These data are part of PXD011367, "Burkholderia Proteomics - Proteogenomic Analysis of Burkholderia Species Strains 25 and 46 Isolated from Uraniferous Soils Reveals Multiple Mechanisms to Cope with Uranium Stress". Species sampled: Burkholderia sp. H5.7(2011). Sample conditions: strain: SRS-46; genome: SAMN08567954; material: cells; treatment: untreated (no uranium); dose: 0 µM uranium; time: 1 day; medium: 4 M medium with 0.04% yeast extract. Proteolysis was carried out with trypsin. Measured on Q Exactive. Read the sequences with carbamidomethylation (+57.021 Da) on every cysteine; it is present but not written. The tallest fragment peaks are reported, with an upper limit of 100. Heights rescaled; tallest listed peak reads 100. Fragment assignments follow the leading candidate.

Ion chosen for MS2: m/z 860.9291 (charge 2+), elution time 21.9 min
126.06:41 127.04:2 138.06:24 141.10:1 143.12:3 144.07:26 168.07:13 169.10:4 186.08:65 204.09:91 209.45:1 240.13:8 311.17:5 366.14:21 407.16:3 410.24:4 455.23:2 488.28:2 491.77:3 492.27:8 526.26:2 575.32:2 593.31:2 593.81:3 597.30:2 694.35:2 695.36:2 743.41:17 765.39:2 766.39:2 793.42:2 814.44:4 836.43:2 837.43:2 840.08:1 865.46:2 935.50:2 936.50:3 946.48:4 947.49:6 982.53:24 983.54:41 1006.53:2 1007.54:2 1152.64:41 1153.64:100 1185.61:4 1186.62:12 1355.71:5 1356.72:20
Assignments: y6+ at 488.28 | y7+ +S at 575.32 | y9+ +PA at 743.41 | y10+ +A at 814.44 | y12+ +PA at 982.53 | y12++ at 491.77 | b5+ at 410.24 | b10+ at 793.42 | b12+ +AA at 935.50 | b13+ +A at 1006.53 | a2+ at 143.12 | ox HexNAc fragment at 138.06 | ox HexNAc fragment at 144.07 | ox HexNAc-2H2O at 168.07 | ox HexNAc-H2O at 186.08 | ox HexNAc at 204.09 | ox HexHexNAc at 366.14 | Y0+ at 1152.64 | Y1+ at 1355.71 | internal PA-CO at 141.10 | internal PA at 169.10 | internal PAA at 240.13 | internal AAPA at 311.17 | internal PASGAA at 455.23
Best hit: AVPAAPAS(+568.21)GAAAAK
Assignment confidence: 90%
PTMs: O-linked sugar of composition HexNAc2Hex1 on S8
Molecular formula: C72H121N17O31
Theoretical neutral mass: 1719.8414 Da
Mass error: +1.3 ppm
Explained intensity: 58%
Bonds covered: 8 of 13
Order not fixed by the main ion series: A1-V2, P3-A4, P6-A7, G9-A10